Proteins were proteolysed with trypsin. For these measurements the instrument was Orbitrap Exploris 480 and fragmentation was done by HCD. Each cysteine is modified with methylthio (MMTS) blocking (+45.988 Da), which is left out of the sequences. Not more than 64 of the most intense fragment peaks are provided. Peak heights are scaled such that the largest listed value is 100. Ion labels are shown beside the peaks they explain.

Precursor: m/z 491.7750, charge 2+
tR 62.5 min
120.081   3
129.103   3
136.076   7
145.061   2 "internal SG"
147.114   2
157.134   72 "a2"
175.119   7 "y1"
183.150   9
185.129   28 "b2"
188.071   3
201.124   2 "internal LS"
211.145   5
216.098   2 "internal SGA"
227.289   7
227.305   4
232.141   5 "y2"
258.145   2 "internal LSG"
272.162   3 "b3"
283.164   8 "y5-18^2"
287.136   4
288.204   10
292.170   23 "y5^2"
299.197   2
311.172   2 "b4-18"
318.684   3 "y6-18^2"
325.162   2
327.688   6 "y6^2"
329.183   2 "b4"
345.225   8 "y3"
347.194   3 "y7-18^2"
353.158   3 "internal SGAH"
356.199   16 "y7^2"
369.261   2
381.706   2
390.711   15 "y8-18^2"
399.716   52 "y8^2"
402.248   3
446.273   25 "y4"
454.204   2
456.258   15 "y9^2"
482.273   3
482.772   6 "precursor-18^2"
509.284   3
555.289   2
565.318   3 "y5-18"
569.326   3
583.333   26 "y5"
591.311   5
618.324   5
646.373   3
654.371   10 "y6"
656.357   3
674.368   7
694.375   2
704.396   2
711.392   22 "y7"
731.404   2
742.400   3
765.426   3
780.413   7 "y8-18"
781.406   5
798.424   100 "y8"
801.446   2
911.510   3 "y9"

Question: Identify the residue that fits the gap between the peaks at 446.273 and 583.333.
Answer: A residue mass of 137.059, that of histidine (H), matches the observed gap of 137.060.

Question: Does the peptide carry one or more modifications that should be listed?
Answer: No, none.

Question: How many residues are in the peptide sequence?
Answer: Its length is 10 residues.

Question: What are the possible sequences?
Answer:
* ALSGAHTLGR	0.95

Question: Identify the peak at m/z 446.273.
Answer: m/z: 446.273 | Ion: y4 | Description: the last 4 residues (TLGR), charge 1+